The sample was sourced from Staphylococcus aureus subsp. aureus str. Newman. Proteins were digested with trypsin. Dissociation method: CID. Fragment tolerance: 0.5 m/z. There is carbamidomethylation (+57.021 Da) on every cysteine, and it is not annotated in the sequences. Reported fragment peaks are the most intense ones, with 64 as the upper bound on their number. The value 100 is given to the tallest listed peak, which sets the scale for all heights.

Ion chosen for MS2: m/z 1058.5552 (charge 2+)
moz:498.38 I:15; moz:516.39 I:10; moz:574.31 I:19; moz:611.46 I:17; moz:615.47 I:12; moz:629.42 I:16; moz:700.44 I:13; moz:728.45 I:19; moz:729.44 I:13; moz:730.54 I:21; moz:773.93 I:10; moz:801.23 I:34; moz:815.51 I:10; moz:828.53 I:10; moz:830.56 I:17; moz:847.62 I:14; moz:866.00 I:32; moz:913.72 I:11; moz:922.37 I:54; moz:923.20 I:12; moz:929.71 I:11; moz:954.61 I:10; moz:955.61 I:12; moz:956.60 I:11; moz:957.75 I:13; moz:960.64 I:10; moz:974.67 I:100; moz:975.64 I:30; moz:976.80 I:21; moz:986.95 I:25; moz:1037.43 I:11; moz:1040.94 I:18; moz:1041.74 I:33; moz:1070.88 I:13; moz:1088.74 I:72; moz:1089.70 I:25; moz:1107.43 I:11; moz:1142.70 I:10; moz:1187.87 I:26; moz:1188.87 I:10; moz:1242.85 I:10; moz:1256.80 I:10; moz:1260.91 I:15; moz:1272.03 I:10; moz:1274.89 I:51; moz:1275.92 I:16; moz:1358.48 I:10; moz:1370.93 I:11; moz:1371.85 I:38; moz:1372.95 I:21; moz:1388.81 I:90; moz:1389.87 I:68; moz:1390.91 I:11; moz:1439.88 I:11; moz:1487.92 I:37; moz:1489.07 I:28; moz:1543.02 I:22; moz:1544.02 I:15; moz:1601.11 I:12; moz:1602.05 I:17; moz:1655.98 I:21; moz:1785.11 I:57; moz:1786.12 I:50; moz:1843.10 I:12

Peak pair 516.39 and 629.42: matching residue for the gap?
Gap of 113.03 observed, consistent with residue mass 113.08 for leucine or isoleucine (L/I).

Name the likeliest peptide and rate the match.
SGEIELVNSVNPFRIEGQK (secure, 99%)

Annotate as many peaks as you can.
ion	m/z
b5-H2O+	498.38
b5+	516.39
y5+	574.31
b6-H2O+	611.46
b6+	629.42
a7+	700.44
b7+	728.45
y6+	730.54
y14++	801.23
b15++	828.53
y16++	922.37
b9+	929.71
y8+	974.67
y8+ isotope	975.64
y17++	986.95
y9+	1088.74
y9+ isotope	1089.70
b11+	1142.70
y10+	1187.87
y10+ isotope	1188.87
y11-H2O+	1256.80
y11+	1274.89
y11+ isotope	1275.92
y12-NH3+	1371.85
y12-NH3+ isotope	1372.95
y12+	1388.81
y12+ isotope	1389.87
y13+	1487.92
y13+ isotope	1489.07
b14+	1543.02
b14+ isotope	1544.02
y14+	1601.11
b15+	1655.98
b16+	1785.11
b16+ isotope	1786.12
y16+	1843.10

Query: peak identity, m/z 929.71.
Identity of m/z 929.71: b9+ - the first 9 residues (SGEIELVNS), charge 1+.

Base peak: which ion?
That peak, m/z 974.67, is y8+: the last 8 residues (PFRIEGQK), charge 1+.

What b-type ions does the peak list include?
b5, b6, b7, b9, b11, b14, b15 and b16.

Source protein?
Threonine synthase (thrC, A0A0H3KG89), residues 147 to 165.